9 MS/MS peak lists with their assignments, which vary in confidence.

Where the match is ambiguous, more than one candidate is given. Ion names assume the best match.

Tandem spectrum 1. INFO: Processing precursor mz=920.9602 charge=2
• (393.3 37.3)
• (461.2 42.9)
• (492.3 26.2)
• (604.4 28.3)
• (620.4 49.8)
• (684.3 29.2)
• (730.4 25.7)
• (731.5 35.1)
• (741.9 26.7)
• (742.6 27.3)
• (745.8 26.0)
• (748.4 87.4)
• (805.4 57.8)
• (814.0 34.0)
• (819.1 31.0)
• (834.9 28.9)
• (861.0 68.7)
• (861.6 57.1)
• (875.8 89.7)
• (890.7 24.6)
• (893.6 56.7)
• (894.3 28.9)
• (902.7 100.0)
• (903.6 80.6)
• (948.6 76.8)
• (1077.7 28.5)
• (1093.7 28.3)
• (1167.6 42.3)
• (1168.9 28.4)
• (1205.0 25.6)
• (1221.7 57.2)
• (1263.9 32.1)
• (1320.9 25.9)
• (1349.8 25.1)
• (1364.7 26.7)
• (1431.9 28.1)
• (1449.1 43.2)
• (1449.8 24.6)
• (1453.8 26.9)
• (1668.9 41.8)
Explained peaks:
- y3 +AM(+15.99)R, 393.3
- y4 +V, 492.3
- y5 +Q, 620.4
- y6 +Q, 748.4
- y7 +L, 861.6
- y8 +S, 948.6
- y9 +E, 1077.7
- y11 +GE, 1263.9
- y12 +T, 1364.7
- y14++ +YV, 814.0
- b8, 893.6
- b10 +SL, 1093.7
- b11 +Q, 1221.7
- b12 +Q, 1349.8
- y6-H2O, 730.4
- b13-NH3, 1431.9
Rank 1: TLYVTGEESLQQVAM(+15.99)R [almost certain, 99%]

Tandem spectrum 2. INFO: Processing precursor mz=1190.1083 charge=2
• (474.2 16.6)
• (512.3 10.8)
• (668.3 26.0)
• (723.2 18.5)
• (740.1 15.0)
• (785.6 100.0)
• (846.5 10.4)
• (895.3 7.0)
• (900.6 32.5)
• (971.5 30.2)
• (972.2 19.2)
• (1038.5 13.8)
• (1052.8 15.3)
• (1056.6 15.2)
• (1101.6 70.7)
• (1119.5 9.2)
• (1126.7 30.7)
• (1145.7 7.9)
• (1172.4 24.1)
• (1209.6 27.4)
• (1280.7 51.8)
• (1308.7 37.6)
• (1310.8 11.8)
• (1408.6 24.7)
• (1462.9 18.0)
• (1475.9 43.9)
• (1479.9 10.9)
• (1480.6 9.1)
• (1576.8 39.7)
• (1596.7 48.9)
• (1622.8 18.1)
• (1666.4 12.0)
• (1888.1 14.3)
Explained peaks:
- y4, 474.2
- y7 +PTL, 785.6
- y8 +D, 900.6
- y9 +A, 971.5
- y13, 1475.9
- y14 +F, 1622.8
- y20++, 1119.5
- b13, 1408.6
- b14 +A, 1479.9
- y12-H2O, 1310.8
- y21-H2O++, 1145.7
- b6-NH3, 512.3
- b15-H2O, 1576.8
- b18-H2O, 1888.1
Rank 1: AAGVETEVFFEVEADPTLTVVR [highly likely, 90%]

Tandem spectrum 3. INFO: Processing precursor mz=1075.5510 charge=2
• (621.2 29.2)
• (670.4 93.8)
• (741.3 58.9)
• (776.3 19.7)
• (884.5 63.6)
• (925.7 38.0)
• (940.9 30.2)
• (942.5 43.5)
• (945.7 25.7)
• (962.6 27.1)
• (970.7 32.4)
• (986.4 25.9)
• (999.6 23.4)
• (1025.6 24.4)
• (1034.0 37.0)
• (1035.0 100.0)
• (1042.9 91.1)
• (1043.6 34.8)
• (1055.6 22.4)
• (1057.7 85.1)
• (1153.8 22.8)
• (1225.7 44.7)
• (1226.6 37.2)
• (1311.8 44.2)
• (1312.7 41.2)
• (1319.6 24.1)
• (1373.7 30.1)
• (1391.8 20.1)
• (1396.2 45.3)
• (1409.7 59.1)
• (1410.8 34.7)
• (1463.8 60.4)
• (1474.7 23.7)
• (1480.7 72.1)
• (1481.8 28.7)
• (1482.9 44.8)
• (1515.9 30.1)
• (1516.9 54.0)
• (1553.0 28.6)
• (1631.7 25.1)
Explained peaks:
- y6, 670.4
- y7 +A, 741.3
- y9 +AI, 925.7
- y11 +VE, 1153.8
- y13 +SA, 1311.8
- y15 +GF, 1515.9
- y17++ +HD, 884.5
- b12, 1225.7
- b14 +AI, 1409.7
- b15 +A, 1480.7
- b14-H2O, 1391.8
- b12 13C, 1226.6
- y13 13C, 1312.7
- b14 13C, 1410.8
- b15 13C, 1481.8
Rank 1: GPVEHDGFSAVEAIAPGVIER [highly likely, 90%]

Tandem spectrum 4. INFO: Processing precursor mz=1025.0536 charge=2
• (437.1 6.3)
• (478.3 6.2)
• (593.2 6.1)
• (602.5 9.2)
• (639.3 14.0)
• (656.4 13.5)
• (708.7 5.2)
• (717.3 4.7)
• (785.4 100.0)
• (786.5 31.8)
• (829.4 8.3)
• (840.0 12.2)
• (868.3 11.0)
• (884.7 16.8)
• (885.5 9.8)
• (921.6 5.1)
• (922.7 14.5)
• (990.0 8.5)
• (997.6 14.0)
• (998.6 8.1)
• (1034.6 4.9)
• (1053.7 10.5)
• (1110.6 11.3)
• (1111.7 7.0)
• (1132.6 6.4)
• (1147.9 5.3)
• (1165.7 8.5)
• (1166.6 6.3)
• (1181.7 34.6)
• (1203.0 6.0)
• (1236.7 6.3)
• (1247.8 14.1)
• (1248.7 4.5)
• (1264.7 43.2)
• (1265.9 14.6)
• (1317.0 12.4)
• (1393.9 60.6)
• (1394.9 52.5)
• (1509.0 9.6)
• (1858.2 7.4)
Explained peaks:
- y7, 785.4
- y8 +V, 884.7
- y9 +L, 997.6
- y10 +I, 1110.6
- y11 +A, 1181.7
- y13 +PD, 1393.9
- b6, 656.4
- b8 +PD, 868.3
- b11 +AIL, 1165.7
- b12 +V, 1264.7
- b6-NH3, 639.3
- b9-H2O, 921.6
- b10-H2O, 1034.6
- b12-NH3, 1247.8
- a12, 1236.7
- y7 13C, 786.5
- y8 13C, 885.5
- y9 13C, 998.6
- y10 13C, 1111.7
- b11 13C, 1166.6
- b12-NH3 13C, 1248.7
- b12 13C, 1265.9
- y13 13C, 1394.9
Rank 1: IDEGIQPDAILVPQQGVTR [highly likely, 90%]

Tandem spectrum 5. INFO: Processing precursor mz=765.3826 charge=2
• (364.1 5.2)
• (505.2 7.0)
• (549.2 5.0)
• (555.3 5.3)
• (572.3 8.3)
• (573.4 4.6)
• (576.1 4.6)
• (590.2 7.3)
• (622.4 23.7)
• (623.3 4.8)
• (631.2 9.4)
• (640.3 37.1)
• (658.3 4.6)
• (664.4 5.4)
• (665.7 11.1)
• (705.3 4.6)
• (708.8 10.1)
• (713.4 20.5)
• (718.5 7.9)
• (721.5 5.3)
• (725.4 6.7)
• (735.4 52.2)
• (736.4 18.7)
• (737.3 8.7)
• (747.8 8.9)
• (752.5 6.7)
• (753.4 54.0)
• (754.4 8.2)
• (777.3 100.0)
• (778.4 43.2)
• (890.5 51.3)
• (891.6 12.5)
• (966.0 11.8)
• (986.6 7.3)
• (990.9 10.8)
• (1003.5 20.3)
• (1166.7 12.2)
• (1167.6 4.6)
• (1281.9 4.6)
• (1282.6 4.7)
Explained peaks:
- y7, 777.3
- y8 +L, 890.5
- y9 +L, 1003.5
- y10 +Y, 1166.7
- b3 +TFD, 364.1
- b5 +YL, 640.3
- b6 +L, 753.4
- y9-NH3, 986.6
- b5-H2O, 622.4
- b6-H2O, 735.4
- a6, 725.4
- b6-H2O 13C, 736.4
- b6 13C, 754.4
- y7 13C, 778.4
- y8 13C, 891.6
- y10 13C, 1167.6
Rank 1: TFDYLLPEGM(+15.99)TVK [highly likely, 90%]

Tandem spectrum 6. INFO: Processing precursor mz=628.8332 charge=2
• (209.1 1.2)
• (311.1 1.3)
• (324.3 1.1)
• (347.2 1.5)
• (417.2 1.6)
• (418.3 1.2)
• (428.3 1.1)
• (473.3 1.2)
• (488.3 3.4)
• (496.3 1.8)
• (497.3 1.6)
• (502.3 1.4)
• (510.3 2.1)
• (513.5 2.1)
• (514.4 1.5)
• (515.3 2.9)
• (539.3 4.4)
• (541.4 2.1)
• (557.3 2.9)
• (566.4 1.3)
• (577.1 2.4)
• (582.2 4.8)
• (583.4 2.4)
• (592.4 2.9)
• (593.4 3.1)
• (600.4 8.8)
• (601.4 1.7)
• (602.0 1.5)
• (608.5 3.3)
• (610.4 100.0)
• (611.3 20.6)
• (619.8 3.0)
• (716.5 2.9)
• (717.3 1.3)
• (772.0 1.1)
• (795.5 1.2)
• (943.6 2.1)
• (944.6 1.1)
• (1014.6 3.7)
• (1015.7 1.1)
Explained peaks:
- y4, 488.3
- y6 +DL, 716.5
- y8 +NL, 943.6
- y9 +A, 1014.6
- b5, 541.4
- p-H2O++, 619.8
- y6 13C, 717.3
- y8 13C, 944.6
- y9 13C, 1015.7
Rank 1: NQANLDLAEIR [highly likely, 90%]

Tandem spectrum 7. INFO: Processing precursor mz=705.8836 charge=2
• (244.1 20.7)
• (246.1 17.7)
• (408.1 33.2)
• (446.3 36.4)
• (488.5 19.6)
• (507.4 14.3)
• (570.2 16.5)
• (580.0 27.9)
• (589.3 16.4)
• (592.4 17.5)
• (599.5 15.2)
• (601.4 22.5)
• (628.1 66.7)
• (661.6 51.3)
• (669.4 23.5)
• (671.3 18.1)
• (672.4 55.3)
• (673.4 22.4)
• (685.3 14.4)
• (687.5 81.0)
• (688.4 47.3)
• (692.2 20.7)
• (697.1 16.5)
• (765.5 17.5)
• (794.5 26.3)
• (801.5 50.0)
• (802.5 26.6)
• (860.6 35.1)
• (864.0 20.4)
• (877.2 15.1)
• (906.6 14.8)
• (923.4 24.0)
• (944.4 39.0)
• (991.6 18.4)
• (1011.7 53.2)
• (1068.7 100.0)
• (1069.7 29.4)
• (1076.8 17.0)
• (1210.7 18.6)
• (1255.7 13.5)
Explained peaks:
- y2 +AR, 246.1
- y4 +IE, 488.5
- y5 +I, 601.4
- y6 +A, 672.4
- y7 +E, 801.5
- y9 +PI, 1011.7
- y10 +G, 1068.7
- y11++ +E, 599.5
- y12++ +G, 628.1
- b10, 923.4
- b7-H2O, 592.4
- p-H2O++, 697.1
- y6 13C, 673.4
- y7 13C, 802.5
- y10 13C, 1069.7
Rank 1: GVGEGPIEAIIEAR [more likely than not, 65%]; GVGEGPIEAILEAR [less likely, 35%]

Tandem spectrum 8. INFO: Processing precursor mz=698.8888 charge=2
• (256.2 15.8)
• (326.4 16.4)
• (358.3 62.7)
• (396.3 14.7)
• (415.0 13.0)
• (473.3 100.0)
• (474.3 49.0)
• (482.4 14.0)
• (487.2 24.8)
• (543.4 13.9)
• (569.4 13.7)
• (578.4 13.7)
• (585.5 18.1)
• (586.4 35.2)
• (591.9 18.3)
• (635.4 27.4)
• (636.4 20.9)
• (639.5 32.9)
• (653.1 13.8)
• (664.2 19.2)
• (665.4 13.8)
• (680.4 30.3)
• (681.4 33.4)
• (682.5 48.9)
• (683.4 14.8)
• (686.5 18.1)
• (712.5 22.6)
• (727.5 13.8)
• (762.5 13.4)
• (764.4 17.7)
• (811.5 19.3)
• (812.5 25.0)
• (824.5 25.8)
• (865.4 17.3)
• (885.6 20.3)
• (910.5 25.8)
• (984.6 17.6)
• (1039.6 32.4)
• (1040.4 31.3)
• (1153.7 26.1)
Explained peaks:
- y3 +NPK, 358.3
- y4 +E, 487.2
- y5 +V, 586.4
- y8 +EAV, 885.6
- y9 +V, 984.6
- y11++ +VV, 591.9
- b7, 712.5
- b8 +V, 811.5
- b9 +V, 910.5
- b10 +E, 1039.6
- b11 +N, 1153.7
- y5-NH3, 569.4
- b4-NH3, 396.3
Rank 1: VDVVVEAVVENPK [almost certain, 98%]

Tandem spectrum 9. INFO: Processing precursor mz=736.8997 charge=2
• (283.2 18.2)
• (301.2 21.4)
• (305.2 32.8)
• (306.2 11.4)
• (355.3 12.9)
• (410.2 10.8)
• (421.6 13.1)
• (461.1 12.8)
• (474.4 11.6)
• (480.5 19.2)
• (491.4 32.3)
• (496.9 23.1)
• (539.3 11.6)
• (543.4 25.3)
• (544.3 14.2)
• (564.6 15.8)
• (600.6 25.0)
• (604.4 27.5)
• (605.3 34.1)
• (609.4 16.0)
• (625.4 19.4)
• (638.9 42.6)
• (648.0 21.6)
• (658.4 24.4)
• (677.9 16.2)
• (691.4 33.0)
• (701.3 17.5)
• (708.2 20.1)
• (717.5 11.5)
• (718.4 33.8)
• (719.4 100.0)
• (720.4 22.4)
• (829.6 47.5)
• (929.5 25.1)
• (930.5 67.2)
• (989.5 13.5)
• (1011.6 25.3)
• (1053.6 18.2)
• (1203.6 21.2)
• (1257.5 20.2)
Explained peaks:
- y5, 625.4
- y7 +GF, 829.6
- y8 +T, 930.5
- y11 +SSV, 1203.6
- b6, 543.4
- b8 +TG, 701.3
- y9-H2O, 1011.6
Rank 1: GVISSVTGFGFFVR [highly likely, 85%]; another sequence or form [less likely, 15%]

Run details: The peptides result from digestion with trypsin. MS2 fragmentation method: CID. MS2 resolution: low (0.5 m/z tolerance).